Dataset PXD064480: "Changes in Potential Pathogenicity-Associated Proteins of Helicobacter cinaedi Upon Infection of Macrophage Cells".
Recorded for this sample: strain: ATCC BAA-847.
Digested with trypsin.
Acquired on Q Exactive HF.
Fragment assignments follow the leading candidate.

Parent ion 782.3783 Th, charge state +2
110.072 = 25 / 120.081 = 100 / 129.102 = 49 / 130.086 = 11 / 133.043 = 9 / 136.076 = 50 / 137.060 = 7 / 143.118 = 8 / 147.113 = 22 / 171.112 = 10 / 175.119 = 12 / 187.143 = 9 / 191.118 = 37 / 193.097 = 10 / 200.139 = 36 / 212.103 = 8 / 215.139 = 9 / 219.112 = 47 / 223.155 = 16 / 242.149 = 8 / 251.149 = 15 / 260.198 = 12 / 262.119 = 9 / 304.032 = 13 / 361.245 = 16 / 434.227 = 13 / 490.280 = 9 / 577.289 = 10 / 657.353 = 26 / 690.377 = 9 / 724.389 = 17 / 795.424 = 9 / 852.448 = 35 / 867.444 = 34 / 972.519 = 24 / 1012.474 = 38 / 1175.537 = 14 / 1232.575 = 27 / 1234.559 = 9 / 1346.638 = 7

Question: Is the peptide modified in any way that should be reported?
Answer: Yes, this peptide carries carbamidomethylation on C6.

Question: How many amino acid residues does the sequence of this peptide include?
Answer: Number of residues: 14.

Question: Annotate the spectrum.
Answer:
immonium F: 120.081
y1-H2O: 129.102
y1-NH3: 130.086
immonium C(cam): 133.043
immonium Y: 136.076
int(LG-CO): 143.118
y1: 147.113
int(LG): 171.112
int(TL-CO): 187.143
a2: 191.118
int(TL): 215.139
b2: 219.112
int(ALG): 242.149
y2: 260.198
y3: 361.245
y4: 490.280
y6: 724.389
y7: 795.424
y8: 852.448
y9: 1012.474
y10: 1175.537
y11: 1232.575

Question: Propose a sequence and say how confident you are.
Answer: FALGYC[Carbamidomethyl]GASFETLK
Estimated confidence: almost certain, 99%

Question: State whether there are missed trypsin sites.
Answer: None.

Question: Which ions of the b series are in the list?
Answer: b2.

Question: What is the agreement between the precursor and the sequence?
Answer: The calculated value is m/z 782.3792, and the resulting error is -1.2 ppm.